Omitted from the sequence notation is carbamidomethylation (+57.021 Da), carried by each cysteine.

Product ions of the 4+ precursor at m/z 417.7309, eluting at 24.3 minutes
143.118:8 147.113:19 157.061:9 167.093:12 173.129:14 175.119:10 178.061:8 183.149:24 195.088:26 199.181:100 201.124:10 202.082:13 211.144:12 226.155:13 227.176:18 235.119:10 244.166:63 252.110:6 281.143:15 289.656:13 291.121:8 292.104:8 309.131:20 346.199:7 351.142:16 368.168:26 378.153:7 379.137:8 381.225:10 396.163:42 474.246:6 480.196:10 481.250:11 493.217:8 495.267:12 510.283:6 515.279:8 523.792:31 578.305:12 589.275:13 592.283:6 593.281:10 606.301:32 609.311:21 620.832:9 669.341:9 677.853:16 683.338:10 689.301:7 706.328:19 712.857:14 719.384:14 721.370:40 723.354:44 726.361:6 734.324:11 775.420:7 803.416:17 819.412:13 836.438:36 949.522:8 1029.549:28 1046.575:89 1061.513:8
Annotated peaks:
147.11,y1
167.09,int. GH-CO
173.13,int. LS-CO
183.15,int. PI-CO
195.09,int. GH
199.18,a2
201.12,int. LS
202.08,int. SN
211.14,int. PI
226.16,y2-H2O
227.18,b2
235.12,int. HP
244.17,y2
252.11,int. NH
309.13,int. NGH
381.23,y3
396.16,int. SNGH
480.20,int. NNNH
481.25,y13+++
495.27,y4
515.28,y9-NH3++
523.79,y9++
592.28,y5-NH3
609.31,y5
620.83,y11++
669.34,y12-NH3++
677.85,y12++
706.33,y6-NH3
712.86,y13-NH3++
719.38,b7
721.37,y13++
723.35,y6
819.41,y7-NH3
836.44,y7
949.52,y8
1029.55,y9-NH3
1046.58,y9
Putative peptide: LLSNGHPILNNNHPK
Estimated confidence: high
PTMs: none
Calculated mass: 1666.8903 Da

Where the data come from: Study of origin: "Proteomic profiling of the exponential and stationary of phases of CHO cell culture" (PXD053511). Sample source (organism): Cricetulus griseus. Sample conditions: strain: CHO-K1GS (non-antibody producing); material: cell pellet; medium: CD FortiCHO with 4 mM L-glutamine; treatment: cycloheximide before harvest; dose: 100 µg/ml for 5 min; time: 96 h (exponential phase). Digestion protease: trypsin. MS/MS on Orbitrap Eclipse, fragmentation by HCD.